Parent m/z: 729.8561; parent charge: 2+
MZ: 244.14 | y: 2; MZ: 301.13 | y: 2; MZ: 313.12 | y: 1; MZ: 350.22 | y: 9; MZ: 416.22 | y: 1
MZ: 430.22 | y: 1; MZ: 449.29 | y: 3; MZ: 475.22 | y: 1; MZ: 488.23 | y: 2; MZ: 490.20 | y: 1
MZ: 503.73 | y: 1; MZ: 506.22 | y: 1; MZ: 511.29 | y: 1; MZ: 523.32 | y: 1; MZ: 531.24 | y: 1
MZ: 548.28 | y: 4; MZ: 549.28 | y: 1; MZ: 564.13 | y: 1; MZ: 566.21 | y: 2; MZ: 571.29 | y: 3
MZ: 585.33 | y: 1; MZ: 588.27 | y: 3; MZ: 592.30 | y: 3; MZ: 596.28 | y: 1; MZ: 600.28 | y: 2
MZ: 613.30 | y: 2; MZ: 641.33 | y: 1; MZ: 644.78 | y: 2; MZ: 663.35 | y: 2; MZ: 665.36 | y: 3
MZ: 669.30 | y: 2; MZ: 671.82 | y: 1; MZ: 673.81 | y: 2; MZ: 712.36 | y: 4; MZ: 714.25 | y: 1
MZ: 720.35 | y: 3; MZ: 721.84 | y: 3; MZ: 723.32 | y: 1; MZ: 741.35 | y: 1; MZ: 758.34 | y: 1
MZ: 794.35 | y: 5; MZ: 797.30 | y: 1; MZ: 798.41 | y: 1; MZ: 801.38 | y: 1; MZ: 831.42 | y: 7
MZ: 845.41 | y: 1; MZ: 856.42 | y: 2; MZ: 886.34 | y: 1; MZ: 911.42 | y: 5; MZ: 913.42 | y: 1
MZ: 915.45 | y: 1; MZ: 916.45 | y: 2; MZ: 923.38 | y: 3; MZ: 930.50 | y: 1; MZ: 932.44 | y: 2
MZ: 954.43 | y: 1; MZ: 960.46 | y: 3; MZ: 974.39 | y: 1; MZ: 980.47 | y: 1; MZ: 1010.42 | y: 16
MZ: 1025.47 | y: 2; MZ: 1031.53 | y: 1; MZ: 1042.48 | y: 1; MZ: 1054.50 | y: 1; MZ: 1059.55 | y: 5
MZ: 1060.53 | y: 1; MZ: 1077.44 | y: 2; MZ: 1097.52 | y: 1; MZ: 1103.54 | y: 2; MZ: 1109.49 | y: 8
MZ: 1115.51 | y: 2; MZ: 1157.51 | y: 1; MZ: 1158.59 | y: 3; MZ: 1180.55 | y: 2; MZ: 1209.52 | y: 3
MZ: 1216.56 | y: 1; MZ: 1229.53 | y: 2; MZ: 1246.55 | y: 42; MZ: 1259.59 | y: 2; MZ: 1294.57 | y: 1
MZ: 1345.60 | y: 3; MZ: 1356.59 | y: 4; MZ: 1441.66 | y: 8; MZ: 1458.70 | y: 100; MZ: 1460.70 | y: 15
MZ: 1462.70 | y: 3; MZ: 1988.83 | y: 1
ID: LVHVSEMDWTNK
Match confidence: 99%
Modifications: none | Elemental formula: C64H99N17O20S | Precursor mass error: +0.2 ppm | Cleavages seen: 7 of 11 | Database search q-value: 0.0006 | Residues whose order the peaks leave open: M7-D8, W9-K12
Fragment ions: 350.22 = b3 | 449.29 = b4 | 548.28 = y4 | 665.36 = b6 | 794.35 = y6 | 911.42 = b8 | 923.38 = y7 | 1010.42 = y8 | 1109.49 = y9 | 1180.55 = b10-H2O | 1229.53 = y10-NH3 | 1246.55 = y10 | 1294.57 = b11-H2O | 1345.60 = y11 | 1458.70 = parent

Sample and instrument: Digestion enzyme: trypsin. Recorded on timsTOF Pro.